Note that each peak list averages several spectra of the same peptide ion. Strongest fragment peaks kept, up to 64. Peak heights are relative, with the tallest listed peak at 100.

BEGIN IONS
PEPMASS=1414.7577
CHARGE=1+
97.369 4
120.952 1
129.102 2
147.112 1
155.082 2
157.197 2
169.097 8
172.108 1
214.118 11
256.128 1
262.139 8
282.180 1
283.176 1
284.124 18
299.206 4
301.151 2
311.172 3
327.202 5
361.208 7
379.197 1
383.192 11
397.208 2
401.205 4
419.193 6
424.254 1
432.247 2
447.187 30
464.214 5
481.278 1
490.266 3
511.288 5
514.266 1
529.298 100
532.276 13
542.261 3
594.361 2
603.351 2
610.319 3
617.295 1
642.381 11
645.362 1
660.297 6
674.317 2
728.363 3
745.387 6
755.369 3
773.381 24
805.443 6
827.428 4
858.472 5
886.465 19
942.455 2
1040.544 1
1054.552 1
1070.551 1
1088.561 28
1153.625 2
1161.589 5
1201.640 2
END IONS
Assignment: GGVIPGEYIPAVDK (near certain)
Monoisotopic mass: 1413.7504 Da
Explained intensity: 79%
Cleavages seen: 11 of 13
Protein's organism: Escherichia coli
Residues whose order the peaks leave open: G1-V3
Peak identities:
- 129.102: y(1)-H2O
- 147.112: y(1)
- 155.082: PG internal
- 169.097: PA internal
- 214.118: b(3)
- 262.139: y(2)
- 282.180: IPA internal
- 284.124: PGE internal
- 299.206: a(4)
- 327.202: b(4)
- 361.208: y(3)
- 383.192: PAVD internal
- 397.208: IPGE internal
- 424.254: b(5)
- 432.247: y(4)
- 447.187: PGEY internal
- 481.278: b(6)
- 529.298: y(5)
- 610.319: b(7)
- 642.381: y(6)
- 745.387: a(8)
- 755.369: b(8)-H2O
- 773.381: b(8)
- 805.443: y(7)
- 858.472: a(9)
- 886.465: b(9)
- 1054.552: b(11)
- 1070.551: y(10)-H2O
- 1088.561: y(10)
- 1153.625: b(12)
- 1201.640: y(11)

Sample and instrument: Sample organism: Escherichia coli. Method used for fragmentation: HCD.